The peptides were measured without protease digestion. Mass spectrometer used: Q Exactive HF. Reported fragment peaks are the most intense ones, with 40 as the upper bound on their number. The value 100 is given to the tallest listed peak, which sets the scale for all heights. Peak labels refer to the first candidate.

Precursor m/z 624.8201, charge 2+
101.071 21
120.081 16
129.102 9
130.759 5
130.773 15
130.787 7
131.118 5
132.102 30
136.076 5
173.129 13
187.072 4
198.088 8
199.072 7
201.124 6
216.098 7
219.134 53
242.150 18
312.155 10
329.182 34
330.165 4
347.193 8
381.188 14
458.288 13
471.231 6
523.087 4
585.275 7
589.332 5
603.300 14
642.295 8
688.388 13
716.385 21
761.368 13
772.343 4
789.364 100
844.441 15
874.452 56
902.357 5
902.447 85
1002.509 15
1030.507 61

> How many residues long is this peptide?
Peptide length = 11 residues.

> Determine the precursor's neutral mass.
It comes to 1247.626 Da, via (m/z − 1.00728) × 2.

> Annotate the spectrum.
132.102 [y1 +L] | 219.134 [y2 +S] | 347.193 [y3 +Q] | 187.072 [b2 +AD] | 471.231 [b4 +QR] | 585.275 [b5 +N] | 642.295 [b6 +G] | 789.364 [b7 +F] | 902.447 [b8 +I] | 1030.507 [b9 +Q] | 201.124 [y2-H2O] | 329.182 [y3-H2O] | 330.165 [y3-NH3] | 589.332 [y5-H2O] | 772.343 [b7-NH3] | 761.368 [a7] | 874.452 [a8] | 1002.509 [a9] | 198.088 [internal QS-H2O] | 216.098 [internal QS] | 242.150 [internal IQ] | 101.071 [immonium Q] | 120.081 [immonium F]

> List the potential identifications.
#1 ADQRNGFIQSL	99%

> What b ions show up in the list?
b2, b4, b5, b6, b7, b8 and b9.

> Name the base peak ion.
The peak at m/z 789.364 is assigned to b7, which represents the first 7 residues (ADQRNGF), charge 1+.